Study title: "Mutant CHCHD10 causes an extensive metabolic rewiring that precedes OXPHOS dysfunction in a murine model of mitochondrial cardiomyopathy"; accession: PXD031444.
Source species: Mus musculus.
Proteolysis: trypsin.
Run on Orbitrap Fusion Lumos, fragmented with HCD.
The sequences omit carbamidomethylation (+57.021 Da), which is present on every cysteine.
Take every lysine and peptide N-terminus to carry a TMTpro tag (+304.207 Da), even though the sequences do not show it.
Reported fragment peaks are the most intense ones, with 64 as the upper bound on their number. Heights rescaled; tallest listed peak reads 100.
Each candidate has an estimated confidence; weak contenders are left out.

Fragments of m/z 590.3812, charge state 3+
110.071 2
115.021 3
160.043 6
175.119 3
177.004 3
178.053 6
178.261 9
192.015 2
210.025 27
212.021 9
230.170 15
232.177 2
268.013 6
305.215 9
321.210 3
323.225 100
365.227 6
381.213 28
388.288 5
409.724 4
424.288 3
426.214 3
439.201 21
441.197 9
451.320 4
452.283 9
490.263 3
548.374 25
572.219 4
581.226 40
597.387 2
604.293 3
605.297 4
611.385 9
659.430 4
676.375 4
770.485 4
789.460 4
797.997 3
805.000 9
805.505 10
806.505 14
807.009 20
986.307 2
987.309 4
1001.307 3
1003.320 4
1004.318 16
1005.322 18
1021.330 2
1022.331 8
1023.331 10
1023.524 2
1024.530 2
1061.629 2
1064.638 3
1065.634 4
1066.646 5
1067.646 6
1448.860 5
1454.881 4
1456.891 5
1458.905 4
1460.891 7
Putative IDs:
- FHSLKPK, probability 0.90
PTMs: only the fixed ones
Precursor mass error: +2.1 ppm
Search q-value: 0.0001
Labelled peaks:
548.37: y2+
452.28: b1+
305.22: cleaved tag
611.39: b5++
451.32: y1+
789.46: b4+
659.43: y6++
676.38: b3+
424.29: a1+
110.07: imm. H